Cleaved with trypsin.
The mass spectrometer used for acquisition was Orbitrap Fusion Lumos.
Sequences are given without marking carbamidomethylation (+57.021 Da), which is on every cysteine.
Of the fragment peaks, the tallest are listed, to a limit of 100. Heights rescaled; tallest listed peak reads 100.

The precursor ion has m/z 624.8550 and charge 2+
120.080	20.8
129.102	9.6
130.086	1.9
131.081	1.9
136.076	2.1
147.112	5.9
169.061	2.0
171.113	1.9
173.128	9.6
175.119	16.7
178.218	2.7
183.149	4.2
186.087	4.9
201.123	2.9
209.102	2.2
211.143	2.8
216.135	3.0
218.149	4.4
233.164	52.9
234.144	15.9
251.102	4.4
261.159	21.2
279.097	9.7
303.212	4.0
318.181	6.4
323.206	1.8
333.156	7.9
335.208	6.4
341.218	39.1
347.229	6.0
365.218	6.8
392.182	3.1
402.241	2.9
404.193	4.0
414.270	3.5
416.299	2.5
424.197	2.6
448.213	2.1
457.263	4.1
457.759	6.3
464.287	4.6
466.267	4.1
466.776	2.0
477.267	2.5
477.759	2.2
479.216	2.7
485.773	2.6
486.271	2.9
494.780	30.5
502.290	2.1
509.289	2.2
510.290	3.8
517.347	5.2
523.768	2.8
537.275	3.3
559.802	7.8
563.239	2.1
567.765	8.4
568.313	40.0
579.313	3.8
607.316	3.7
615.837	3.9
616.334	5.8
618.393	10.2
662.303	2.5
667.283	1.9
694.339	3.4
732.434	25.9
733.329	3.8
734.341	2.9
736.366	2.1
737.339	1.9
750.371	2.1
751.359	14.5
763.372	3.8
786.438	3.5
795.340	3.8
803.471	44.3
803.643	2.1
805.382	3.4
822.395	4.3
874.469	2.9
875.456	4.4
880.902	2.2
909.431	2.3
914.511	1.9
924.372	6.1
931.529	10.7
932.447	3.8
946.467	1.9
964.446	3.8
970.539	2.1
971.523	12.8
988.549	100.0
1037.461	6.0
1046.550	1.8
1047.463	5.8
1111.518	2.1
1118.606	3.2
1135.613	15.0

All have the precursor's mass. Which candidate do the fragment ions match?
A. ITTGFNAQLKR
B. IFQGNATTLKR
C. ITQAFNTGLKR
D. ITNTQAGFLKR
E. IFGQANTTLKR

E, that is, IFGQANTTLKR.

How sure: secure
Fragment matches:
- 120.080: imm F
- 175.119: y1
- 186.087: internal GQ
- 233.164: a2
- 261.159: b2
- 303.212: y2
- 318.181: b3
- 333.156: internal FGQ
- 402.241: y7²⁺
- 404.193: internal FGQA
- 416.299: y3
- 457.263: y8-H2O²⁺
- 457.759: y8-NH3²⁺
- 466.267: y8²⁺
- 485.773: y9-H2O²⁺
- 486.271: y9-NH3²⁺
- 494.780: y9²⁺
- 517.347: y4
- 559.802: y10-NH3²⁺
- 568.313: y10²⁺
- 618.393: y5
- 732.434: y6
- 786.438: y7-NH3
- 803.471: y7
- 914.511: y8-NH3
- 931.529: y8
- 970.539: y9-H2O
- 971.523: y9-NH3
- 988.549: y9
- 1135.613: y10